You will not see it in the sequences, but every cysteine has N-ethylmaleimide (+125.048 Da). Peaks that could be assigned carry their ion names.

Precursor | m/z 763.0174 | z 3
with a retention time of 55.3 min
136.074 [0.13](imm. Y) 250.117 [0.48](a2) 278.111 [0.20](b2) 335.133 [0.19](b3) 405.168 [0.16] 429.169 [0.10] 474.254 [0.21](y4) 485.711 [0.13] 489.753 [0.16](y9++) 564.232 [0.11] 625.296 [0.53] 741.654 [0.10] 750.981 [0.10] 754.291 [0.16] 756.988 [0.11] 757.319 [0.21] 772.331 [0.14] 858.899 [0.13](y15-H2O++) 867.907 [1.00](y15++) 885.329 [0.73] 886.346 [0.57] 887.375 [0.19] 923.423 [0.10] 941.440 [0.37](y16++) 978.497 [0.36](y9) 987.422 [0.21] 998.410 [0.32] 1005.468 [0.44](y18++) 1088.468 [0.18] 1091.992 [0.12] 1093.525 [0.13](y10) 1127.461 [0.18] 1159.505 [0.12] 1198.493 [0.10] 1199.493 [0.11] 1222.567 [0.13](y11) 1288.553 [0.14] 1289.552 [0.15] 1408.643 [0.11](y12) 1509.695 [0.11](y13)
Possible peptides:
* NYGAFPQTWEDPAAQHPETK - 99%
PTMs: none | Calculated monoisotopic mass: 2286.0342 Da | Intensity explained: 45% | Bond coverage: 10 of 19 | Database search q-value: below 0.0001 | Termini: one end was not made by the enzyme | Order not fixed by the main ion series: N1-Y2, P6-Q7, P12-H16, P17-K20

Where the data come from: Species listed for the study: Yarrowia lipolytica and Rhodotorula toruloides. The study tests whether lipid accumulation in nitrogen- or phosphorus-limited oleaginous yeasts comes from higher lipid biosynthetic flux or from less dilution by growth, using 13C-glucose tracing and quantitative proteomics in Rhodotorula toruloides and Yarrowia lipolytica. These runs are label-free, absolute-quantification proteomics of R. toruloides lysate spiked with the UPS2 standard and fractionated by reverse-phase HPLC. Protein digestion was performed with trypsin. Fragmentation was done with HCD.